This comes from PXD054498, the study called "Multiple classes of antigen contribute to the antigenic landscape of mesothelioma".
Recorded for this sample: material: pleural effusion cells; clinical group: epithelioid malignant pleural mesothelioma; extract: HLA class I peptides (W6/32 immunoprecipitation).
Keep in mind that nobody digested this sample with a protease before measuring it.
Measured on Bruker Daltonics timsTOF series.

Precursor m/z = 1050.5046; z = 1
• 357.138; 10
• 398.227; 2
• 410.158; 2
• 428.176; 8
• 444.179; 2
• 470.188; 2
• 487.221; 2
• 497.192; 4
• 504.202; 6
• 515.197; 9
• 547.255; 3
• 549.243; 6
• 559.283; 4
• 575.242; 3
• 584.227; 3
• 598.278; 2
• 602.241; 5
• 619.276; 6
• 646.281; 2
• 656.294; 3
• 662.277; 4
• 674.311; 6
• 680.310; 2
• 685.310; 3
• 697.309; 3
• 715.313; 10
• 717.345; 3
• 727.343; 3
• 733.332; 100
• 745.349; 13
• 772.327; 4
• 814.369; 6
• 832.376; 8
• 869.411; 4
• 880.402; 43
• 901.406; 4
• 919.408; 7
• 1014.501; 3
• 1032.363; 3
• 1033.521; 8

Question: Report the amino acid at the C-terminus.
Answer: Leucine or isoleucine [L/I].

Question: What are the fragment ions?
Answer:
m/z 549.24: y6+
m/z 733.33: y8+
m/z 880.40: y9+
m/z 559.28: b6+
m/z 674.31: b7+
m/z 745.35: b8+
m/z 832.38: b9+
m/z 919.41: b10+
m/z 715.31: y8-H2O+
m/z 656.29: b7-H2O+
m/z 727.34: b8-H2O+
m/z 814.37: b9-H2O+
m/z 901.41: b10-H2O+
m/z 717.35: a8+
m/z 357.14: internal PSGD
m/z 428.18: internal PSGDA

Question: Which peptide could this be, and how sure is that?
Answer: VAFPSGDASSL, very high, 99%

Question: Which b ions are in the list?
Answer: b6, b7, b8, b9 and b10.